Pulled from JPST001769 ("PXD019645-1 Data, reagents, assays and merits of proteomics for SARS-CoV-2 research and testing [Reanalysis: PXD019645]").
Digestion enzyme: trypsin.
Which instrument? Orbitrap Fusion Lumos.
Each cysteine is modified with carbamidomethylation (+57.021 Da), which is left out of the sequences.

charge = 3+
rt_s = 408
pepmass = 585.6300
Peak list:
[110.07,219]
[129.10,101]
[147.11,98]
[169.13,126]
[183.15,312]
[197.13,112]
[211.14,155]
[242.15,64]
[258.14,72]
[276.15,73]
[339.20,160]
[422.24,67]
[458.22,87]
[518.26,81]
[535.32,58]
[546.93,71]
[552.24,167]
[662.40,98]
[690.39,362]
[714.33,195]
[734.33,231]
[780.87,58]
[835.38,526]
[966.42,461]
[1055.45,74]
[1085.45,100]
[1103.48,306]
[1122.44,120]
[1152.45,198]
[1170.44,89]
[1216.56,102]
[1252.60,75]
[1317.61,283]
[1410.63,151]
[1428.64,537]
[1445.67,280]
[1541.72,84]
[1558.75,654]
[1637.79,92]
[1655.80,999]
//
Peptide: VPLQTLHMTSENQEK
Match probability: 99%
Close rivals: none close
Mods: none
Calculated mass: 1753.8669 Da
Share of listed intensity explained: 85%
Bonds covered: 12 of 14
Precursor neutral mass: 1753.868 Da
Assigned peaks: 110.07 (imm(H)), 129.10 (y1-H2O), 147.11 (y1), 169.13 (a2), 183.15 (internal PL-CO), 197.13 (b2), 211.14 (internal PL), 242.15 (internal LQ), 258.14 (y2-H2O), 276.15 (y2), 339.20 (internal PLQ), 518.26 (y4), 552.24 (y9²⁺), 690.39 (internal PLQTLH), 714.33 (y12-H2O²⁺), 734.33 (y6), 835.38 (y7), 966.42 (y8), 1103.48 (y9), 1216.56 (y10), 1317.61 (y11), 1428.64 (y12-NH3), 1445.67 (y12), 1541.72 (y13-NH3), 1558.75 (y13), 1637.79 (y14-H2O), 1655.80 (y14)